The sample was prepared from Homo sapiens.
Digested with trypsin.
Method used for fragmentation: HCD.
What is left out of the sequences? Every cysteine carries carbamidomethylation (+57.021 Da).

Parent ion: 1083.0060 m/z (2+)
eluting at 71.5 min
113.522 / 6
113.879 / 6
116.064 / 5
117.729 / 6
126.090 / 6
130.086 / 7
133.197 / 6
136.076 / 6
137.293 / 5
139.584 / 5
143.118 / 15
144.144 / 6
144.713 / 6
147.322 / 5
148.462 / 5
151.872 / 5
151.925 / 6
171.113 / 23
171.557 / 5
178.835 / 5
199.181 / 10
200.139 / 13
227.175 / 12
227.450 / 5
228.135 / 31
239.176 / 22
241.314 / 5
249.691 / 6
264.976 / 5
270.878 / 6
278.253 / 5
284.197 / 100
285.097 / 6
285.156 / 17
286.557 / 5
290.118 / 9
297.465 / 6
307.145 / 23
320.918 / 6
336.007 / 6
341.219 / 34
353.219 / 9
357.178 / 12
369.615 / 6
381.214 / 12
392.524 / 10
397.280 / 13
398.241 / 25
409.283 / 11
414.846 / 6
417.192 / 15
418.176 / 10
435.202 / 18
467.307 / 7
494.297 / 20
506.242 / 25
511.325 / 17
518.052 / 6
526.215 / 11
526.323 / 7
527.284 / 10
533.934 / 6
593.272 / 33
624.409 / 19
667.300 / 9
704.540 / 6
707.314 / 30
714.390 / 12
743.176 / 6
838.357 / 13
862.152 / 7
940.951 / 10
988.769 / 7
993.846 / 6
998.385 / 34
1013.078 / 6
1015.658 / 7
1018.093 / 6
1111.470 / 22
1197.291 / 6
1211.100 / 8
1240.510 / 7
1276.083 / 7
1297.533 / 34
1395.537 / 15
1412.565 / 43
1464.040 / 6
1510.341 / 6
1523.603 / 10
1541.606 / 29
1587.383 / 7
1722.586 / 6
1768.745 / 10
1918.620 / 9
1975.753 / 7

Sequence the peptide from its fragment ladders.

The precursor is at m/z 1083.0060, its charge is 2+, and its neutral mass is 2163.997 Da.

y ladder, read from the C-terminal end, beginning with water plus a proton (19.018):
y2 307.145: +288.127 = a gap that could be C(+57.02) + K
y3 435.202: +128.057 = Q
y4 506.242: +71.040 = A
y5 593.272: +87.030 = S
y6 707.314: +114.042 = N
y7 838.357: +131.043 = M
y8 998.385: +160.028 = C(+57.02)
y9 1111.470: +113.085 = L/I
y10 1240.510: +129.040 = E
y11 1297.533: +57.023 = G
y12 1412.565: +115.032 = possibly D
y13 1541.606: +129.041 = E
y15 1768.745: +227.139 = a gap that could be A + R, or L/I + N, or Q + V
Step from the final y ion to the whole peptide (MH+): 396.26 = a gap that this step does not resolve

From the N-terminus, the b series, with one proton (1.007) as its origin:
b2 171.113: +170.106 = a gap that could be A + V, or G + L/I
b3 284.197: +113.084 = L/I
b4 397.280: +113.083 = L/I
b5 511.325: +114.045 = N
b6 624.409: +113.084 = L/I

Result: (170.106 Da)LLNLE(115.032 Da)GELCMNSAQ(288.127 Da), incomplete where a mass is shown. Read L as L or I.

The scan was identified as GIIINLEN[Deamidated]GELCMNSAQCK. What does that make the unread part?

170.106: GI, 170.106 by calculation
115.032: N[Deamidated], 115.027 by calculation
288.127: C[Carbamidomethyl]K, 288.126 by calculation
Whole peptide: calculated 2163.996 Da, measured 2163.997.

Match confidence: 99%
Marked peaks:
307.15 y2+
435.20 y3+
506.24 y4+
593.27 y5+
707.31 y6+
838.36 y7+
998.39 y8+
1111.47 y9+
1240.51 y10+
1297.53 y11+
1412.57 y12+
1541.61 y13+
1768.75 y15+
171.11 b2+
284.20 b3+
397.28 b4+
511.33 b5+
624.41 b6+
130.09 y1-NH3+
290.12 y2-NH3+
417.19 y3-H2O+
418.18 y3-NH3+
1395.54 y12-NH3+
1523.60 y13-H2O+
494.30 b5-NH3+
143.12 a2+
199.18 int(II-CO)
200.14 int(IN-CO)
227.18 int(II)
228.14 int(IN)
341.22 int(IIN)
357.18 int(NLE)